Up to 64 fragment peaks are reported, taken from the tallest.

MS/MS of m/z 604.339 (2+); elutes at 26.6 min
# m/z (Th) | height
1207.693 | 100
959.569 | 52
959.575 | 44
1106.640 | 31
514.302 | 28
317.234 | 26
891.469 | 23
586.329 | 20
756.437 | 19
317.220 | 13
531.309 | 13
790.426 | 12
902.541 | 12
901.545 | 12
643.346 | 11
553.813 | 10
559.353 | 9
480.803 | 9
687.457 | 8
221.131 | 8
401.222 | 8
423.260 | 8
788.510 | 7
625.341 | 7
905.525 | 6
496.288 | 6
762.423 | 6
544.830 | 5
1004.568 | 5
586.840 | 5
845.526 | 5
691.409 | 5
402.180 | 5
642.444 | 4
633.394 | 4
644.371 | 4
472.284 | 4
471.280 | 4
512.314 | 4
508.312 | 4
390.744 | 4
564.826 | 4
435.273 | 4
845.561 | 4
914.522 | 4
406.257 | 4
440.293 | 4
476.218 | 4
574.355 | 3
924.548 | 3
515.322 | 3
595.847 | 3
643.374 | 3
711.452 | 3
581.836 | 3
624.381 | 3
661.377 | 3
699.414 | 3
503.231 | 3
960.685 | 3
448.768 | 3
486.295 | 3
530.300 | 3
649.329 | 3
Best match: no confident match
Neutral mass: 1206.663 Da

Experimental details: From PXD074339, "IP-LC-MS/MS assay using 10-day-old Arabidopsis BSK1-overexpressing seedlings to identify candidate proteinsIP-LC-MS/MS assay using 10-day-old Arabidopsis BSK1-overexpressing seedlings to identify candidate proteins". Sample from Arabidopsis thaliana. The study seeks proteins that interact with the kinase BSK1 in Arabidopsis. Sample details: material: seedlings; time: 10 days; extract: anti-GFP immunoprecipitation. The enzyme used for digestion was trypsin. Fragment spectra were generated by CID and measured on timsTOF Pro.